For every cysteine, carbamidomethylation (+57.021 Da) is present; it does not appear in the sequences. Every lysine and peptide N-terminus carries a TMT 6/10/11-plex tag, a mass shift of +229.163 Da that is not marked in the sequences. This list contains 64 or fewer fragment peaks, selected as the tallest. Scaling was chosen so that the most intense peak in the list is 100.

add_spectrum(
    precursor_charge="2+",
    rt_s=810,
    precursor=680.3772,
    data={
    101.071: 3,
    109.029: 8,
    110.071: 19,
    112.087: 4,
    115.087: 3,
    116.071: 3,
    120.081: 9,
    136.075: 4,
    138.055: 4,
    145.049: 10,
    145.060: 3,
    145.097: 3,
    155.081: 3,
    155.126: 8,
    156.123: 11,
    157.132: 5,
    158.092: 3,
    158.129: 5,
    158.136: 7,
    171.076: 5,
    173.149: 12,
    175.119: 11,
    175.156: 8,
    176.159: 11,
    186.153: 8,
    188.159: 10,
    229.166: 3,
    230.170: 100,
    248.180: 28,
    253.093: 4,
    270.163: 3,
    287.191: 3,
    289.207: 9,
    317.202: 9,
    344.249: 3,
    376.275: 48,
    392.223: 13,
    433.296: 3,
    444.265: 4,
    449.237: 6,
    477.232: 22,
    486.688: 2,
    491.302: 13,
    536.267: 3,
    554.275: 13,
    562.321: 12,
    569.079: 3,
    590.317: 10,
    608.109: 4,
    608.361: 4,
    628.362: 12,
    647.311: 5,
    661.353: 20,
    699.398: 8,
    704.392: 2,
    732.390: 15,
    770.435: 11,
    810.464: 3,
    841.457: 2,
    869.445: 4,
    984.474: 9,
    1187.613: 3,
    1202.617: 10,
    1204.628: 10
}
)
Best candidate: SCIAAHDK
Assignment confidence: near certain, 99%
Close rivals: none found
Calculated mass: 1358.7382 Da
Precursor mass error: +1.2 ppm
Share of listed intensity explained: 54%
Bond coverage: 7 of 7
Source protein: Transforming growth factor-beta-induced protein ig-h3 (TGFBI, Q15582)
Measured neutral mass: 1358.740 Da
Cleavage: one end was not made by the enzyme
Annotated peaks:
230.170 intact tag
376.275 y1
477.232 b2
661.353 b4
110.071 Imm-H
732.390 b5
491.302 y2
562.321 a3
628.362 y3
770.435 y5
590.317 b3
984.474 b7
317.202 b1
289.207 a1
699.398 y4
449.237 a2
869.445 b6
704.392 a5
841.457 a6

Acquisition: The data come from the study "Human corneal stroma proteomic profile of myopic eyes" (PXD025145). Species: Homo sapiens. Sample conditions: run type: fraction series; material: corneal stroma tissue (surgical lenticule); clinical group: myopia; tmt channels: low myopia (3 pools) and high myopia (3 pools); fraction: fraction 14. Protease: trypsin. The instrument was Q Exactive, and the fragmentation method was HCD.